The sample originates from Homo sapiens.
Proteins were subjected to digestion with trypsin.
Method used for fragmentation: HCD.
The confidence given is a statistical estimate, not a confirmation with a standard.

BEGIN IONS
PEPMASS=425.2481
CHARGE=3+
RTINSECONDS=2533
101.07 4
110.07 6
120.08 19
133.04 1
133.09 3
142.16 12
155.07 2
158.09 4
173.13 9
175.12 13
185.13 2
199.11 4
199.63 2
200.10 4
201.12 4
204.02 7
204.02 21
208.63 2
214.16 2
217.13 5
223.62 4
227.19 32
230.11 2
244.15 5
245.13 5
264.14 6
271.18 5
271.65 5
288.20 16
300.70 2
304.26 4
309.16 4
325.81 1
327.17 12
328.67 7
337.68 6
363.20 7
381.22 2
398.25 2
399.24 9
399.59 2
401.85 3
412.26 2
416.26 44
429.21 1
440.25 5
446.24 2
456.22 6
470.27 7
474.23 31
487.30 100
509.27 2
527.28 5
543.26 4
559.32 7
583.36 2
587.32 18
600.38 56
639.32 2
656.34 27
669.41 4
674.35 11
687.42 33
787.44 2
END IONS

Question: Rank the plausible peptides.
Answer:
#1 FPTQISLAQLR, probability 99%

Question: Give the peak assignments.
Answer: immonium Q at 101.07 | immonium F at 120.08 | y1-NH3 at 158.09 | internal IS-CO at 173.13 | y1 at 175.12 | internal LA at 185.13 | internal PT at 199.11 | internal AQ at 200.10 | internal IS at 201.12 | y3^2+ at 208.63 | a2 at 217.13 | internal TQ at 230.11 | y4^2+ at 244.15 | b2 at 245.13 | y2-NH3 at 271.18 | y2 at 288.20 | y5^2+ at 300.70 | internal PTQ-H2O at 309.16 | internal PTQ at 327.17 | y3-H2O at 398.25 | y3-NH3 at 399.24 | y3 at 416.26 | internal PTQI at 440.25 | a4 at 446.24 | b4-H2O at 456.22 | y4-NH3 at 470.27 | b4 at 474.23 | y4 at 487.30 | internal PTQIS at 527.28 | a5 at 559.32 | y5-NH3 at 583.36 | b5 at 587.32 | y5 at 600.38 | b6-H2O at 656.34 | y6-H2O at 669.41 | b6 at 674.35 | y6 at 687.42 | b7 at 787.44

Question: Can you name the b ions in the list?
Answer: b2, b4, b5, b6 and b7.